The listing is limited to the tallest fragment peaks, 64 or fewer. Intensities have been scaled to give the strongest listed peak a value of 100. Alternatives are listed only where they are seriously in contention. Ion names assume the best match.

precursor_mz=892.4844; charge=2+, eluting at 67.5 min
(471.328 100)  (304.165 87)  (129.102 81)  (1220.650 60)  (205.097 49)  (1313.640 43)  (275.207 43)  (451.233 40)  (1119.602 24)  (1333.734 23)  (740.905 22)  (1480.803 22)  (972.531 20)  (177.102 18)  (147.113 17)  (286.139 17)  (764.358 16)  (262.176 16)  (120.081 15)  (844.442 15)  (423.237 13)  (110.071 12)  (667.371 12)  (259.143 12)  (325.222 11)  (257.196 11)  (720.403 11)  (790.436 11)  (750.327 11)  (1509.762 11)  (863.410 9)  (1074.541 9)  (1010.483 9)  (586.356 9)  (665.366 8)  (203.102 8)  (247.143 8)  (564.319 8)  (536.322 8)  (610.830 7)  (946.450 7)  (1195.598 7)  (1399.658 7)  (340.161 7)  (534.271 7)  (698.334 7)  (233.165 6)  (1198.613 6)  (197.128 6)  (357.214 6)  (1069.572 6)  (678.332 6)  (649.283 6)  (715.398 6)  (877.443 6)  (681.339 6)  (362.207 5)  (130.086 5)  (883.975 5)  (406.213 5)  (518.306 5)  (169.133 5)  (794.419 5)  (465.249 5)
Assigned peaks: 147.113 -> y1; 275.207 -> y2; 471.328 -> y4; 586.356 -> y5; 715.398 -> y6; 844.442 -> y7; 972.531 -> y8; 1119.602 -> y9; 1220.650 -> y10; 610.830 -> y10²⁺; 1333.734 -> y11; 667.371 -> y11²⁺; 1480.803 -> y12; 740.905 -> y12²⁺; 790.436 -> y13²⁺; 205.097 -> b2; 304.165 -> b3; 451.233 -> b4; 564.319 -> b5; 665.366 -> b6; 1069.572 -> b9; 1198.613 -> b10; 1313.640 -> b11; 1509.762 -> b13; 129.102 -> y1-H2O; 130.086 -> y1-NH3; 257.196 -> y2-H2O; 794.419 -> b7-H2O; 177.102 -> a2; 423.237 -> a4; 536.322 -> a5; 883.975 -> p-NH3²⁺; 169.133 -> internal PV-CO; 197.128 -> internal PV; 247.143 -> internal FV; 325.222 -> internal PVK; 362.207 -> internal FIT; 120.081 -> imm. F
Peptide matches:
1. GFVFITFKEEDPVKK: high
Mods: none | Elemental formula: C86H130N18O23 | Calculated mass: 1782.9556 Da | Backbone bonds with an ion: 12 of 14 | Taxon: Mus musculus | Observed mass: 1782.954 Da | Order not fixed by the main ion series: G1-F2, P12-V13

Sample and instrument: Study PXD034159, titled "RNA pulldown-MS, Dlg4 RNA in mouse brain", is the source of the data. The sample was obtained from Mus musculus. The peptides come from proteins digested with trypsin. Acquired on Q Exactive HF.